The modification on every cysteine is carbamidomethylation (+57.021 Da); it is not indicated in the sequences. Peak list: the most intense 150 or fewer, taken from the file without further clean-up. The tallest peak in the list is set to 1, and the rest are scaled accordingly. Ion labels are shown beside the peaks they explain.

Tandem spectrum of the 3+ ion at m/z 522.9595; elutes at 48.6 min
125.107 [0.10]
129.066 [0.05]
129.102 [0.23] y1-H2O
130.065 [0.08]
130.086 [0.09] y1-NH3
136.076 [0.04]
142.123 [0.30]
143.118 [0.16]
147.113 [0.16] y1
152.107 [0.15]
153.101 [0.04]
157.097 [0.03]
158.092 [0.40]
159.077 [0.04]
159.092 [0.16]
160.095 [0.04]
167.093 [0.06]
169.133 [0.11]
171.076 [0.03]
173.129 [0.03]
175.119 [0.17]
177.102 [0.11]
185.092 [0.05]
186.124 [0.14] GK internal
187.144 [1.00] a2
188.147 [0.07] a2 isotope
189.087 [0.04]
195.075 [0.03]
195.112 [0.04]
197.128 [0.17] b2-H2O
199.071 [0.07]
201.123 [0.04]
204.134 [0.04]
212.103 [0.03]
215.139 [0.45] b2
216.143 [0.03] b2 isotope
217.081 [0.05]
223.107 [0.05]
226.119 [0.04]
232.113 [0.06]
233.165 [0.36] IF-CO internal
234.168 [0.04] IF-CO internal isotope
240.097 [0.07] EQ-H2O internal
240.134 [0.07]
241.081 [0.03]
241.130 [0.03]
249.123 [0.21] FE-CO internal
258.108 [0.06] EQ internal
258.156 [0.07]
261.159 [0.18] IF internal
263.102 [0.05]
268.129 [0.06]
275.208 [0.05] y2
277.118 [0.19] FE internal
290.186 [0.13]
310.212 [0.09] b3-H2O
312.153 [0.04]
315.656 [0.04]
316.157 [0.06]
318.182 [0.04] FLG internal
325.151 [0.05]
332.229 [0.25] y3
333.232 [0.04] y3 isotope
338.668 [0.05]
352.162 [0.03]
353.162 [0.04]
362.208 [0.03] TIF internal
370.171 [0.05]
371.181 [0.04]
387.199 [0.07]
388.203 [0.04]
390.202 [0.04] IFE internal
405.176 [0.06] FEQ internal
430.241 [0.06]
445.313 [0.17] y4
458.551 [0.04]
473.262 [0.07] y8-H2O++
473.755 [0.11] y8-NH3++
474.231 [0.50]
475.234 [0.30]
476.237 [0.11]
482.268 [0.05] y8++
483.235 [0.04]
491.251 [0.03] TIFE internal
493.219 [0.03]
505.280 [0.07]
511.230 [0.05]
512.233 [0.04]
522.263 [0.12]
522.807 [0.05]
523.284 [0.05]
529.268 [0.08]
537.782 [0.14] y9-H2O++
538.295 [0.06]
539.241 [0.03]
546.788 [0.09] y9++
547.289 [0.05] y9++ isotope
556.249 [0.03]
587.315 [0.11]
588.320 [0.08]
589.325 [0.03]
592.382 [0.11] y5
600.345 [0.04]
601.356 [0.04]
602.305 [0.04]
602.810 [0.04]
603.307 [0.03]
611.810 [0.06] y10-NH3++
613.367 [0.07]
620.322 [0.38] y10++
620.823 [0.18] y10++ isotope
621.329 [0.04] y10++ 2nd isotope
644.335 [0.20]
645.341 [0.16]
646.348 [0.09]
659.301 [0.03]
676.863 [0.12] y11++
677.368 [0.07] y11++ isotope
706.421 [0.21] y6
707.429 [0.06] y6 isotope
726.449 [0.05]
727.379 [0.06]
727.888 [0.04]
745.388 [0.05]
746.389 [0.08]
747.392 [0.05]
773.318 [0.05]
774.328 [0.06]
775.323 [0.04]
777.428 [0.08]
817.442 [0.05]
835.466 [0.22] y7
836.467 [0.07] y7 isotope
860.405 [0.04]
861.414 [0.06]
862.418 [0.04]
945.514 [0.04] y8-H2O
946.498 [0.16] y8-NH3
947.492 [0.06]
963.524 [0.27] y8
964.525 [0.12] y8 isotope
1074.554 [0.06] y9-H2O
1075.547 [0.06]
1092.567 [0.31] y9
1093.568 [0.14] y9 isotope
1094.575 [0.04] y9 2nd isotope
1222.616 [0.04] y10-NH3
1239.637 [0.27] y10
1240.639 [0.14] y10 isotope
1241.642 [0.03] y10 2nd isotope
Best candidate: LTIFEQENFLGKK
Certainty: 99%
PTMs: none
Theoretical neutral mass: 1565.8453 Da
Precursor error: +7.2 ppm
Intensity explained: 53%
Bond coverage: 11 of 12
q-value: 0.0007
Neutral mass: 1565.857 Da

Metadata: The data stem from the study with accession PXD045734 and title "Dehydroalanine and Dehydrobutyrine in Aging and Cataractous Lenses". Sample species: Homo sapiens. Lens regions homogenized and split into water-soluble, urea-soluble and urea-insoluble fractions; reduced, alkylated, trypsin-digested, STAGE-tip cleaned; nanoLC C18 90-min gradient, Q Exactive Plus, data-dependent HCD MS/MS. The enzyme used for digestion was trypsin. The method of fragmentation was HCD.